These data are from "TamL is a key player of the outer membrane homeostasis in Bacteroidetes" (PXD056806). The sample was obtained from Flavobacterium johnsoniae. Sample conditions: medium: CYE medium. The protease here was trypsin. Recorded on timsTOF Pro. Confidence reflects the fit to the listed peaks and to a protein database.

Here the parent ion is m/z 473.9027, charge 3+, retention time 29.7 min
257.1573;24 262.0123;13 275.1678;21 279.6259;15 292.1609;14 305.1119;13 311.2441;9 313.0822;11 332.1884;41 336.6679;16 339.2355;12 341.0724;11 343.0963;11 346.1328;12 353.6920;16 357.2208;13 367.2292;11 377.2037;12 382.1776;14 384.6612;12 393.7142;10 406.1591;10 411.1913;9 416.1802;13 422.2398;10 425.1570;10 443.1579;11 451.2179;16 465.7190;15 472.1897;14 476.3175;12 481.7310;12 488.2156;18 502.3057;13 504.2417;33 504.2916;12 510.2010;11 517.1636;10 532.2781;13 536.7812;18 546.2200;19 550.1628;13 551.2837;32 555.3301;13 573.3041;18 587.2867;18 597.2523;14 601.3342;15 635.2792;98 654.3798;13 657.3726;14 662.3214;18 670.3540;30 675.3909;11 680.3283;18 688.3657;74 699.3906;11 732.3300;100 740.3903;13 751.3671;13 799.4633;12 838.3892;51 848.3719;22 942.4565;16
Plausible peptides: {"DAYKPLPMGDGQK": 0.99}
Modifications: none; Error: -0.1 ppm; Cleavages seen: 6 of 12
Ion assignments:
y2 +QK	275.17
y3 +G	332.19
y5 +GD	504.24
y6 +M	635.28
y7 +P	732.33
y9 +PL	942.46
b6	688.37
y2-H2O	257.16
b5-NH3^2	279.63
b6-H2O	670.35
internal-KPL	339.24